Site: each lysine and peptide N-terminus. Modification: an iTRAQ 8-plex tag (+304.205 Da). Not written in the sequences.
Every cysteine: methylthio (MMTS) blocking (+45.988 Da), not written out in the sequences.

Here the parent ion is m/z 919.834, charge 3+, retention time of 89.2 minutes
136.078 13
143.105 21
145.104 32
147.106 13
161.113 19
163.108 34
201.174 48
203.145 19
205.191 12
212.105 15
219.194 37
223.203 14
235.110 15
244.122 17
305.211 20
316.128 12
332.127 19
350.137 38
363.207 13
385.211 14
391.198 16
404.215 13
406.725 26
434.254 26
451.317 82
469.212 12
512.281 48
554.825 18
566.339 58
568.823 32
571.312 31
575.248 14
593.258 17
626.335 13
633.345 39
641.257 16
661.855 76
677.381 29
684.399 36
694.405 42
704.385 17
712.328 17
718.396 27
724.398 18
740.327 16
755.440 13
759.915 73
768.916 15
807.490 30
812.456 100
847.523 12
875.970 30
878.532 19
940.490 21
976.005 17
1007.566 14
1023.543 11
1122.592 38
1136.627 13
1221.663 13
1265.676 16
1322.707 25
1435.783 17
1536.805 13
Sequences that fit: not identified
Neutral mass: 2756.480 Da

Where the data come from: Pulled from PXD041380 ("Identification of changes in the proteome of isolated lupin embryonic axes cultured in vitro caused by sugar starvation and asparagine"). Species in the dataset: Lupinus albus and Lupinus mutabilis. For digestion, trypsin was used. Instrument of acquisition: Q Exactive.